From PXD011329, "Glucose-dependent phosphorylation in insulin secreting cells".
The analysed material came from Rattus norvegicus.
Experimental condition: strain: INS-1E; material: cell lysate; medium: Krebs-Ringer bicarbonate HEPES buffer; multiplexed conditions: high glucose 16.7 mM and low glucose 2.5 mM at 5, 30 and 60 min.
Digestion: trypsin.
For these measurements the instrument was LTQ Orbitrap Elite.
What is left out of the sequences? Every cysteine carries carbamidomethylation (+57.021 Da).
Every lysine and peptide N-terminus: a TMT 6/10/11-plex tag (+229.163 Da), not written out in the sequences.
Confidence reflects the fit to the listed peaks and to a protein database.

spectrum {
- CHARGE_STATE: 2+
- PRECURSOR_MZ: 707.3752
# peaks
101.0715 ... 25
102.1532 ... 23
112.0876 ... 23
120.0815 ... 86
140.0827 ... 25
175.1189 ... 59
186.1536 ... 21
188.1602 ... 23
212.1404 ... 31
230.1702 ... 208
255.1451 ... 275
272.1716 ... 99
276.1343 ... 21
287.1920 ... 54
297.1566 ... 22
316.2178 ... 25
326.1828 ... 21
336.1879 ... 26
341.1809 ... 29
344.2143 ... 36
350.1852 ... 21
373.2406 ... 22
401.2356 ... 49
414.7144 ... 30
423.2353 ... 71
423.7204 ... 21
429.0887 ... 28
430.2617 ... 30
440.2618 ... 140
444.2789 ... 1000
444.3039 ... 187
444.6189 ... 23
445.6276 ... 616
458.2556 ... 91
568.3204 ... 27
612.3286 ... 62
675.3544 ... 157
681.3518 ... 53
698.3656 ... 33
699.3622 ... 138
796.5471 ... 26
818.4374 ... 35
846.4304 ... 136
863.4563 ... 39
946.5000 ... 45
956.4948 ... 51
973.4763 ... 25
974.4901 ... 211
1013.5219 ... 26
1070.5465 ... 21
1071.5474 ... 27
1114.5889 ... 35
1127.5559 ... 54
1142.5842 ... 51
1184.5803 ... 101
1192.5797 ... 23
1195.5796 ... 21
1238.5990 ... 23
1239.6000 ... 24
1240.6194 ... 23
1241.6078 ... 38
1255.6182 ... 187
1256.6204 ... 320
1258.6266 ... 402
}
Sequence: GGGGPGSFQPAPR - 99%
Calculated mass: 1412.7364 Da; Matched intensity: 40%; Bonds covered: 11 of 12; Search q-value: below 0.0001; Observed mass: 1412.736 Da
Explained peaks:
  175.1189 y1
  272.1716 y2
  440.2618 y4
  568.3204 y5
  956.4948 y9
  1013.5219 y10
  1070.5465 y11
  1127.5559 y12
  287.1920 b1
  344.2143 b2
  401.2356 b3
  458.2556 b4
  612.3286 b6
  699.3622 b7
  846.4304 b8
  974.4901 b9
  1071.5474 b10
  1142.5842 b11
  255.1451 y2-NH3
  326.1828 y3-NH3
  423.2353 y4-NH3
  681.3518 b7-H2O
  316.2178 a2
  373.2406 a3
  430.2617 a4
  818.4374 a8
  946.5000 a9
  1114.5889 a11
  698.3656 p-H2O^2+
  297.1566 QPA internal
  101.0715 immonium Q
  112.0876 immonium R-NH3
  120.0815 immonium F
  230.1702 whole tag